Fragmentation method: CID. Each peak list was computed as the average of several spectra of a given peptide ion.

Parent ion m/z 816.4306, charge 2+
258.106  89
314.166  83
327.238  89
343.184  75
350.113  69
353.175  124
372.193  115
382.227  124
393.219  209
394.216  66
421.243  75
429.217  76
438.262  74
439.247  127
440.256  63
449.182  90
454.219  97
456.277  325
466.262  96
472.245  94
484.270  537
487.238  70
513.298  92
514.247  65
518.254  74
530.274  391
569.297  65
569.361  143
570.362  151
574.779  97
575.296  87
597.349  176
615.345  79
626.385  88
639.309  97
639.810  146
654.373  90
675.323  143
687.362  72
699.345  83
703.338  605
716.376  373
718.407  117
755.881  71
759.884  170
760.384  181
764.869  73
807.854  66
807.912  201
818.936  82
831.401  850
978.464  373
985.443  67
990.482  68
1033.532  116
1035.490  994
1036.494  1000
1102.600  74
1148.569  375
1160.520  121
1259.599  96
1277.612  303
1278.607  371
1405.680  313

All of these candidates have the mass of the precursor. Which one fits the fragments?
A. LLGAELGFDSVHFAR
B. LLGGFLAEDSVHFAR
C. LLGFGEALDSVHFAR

A: LLGAELGFDSVHFAR. The number of matched b and y ions is 16 for A, 8 for B and 8 for C.

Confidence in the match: 99%
Assignments: int. GAE = 258.106, int. AEL = 314.166, y(3) = 393.219, y(3) iso1 = 394.216, a(5) = 456.277, b(5)-H2O = 466.262, b(5) = 484.270, y(9)^2 = 518.254, y(4) = 530.274, a(6) = 569.361, b(6) = 597.349, a(7) = 626.385, y(11)^2 = 639.309, y(11)^2 iso1 = 639.810, b(7) = 654.373, y(6)-NH3 = 699.345, y(13)^2 = 703.338, y(6) = 716.376, y(14)^2 = 759.884, y(14)^2 iso1 = 760.384, p-NH3^2 = 807.912, y(7) = 831.401, y(8) = 978.464, y(9) = 1035.490, y(9) iso1 = 1036.494, y(10) = 1148.569, y(11)-H2O = 1259.599, y(11) = 1277.612, y(11) iso1 = 1278.607, y(13) = 1405.680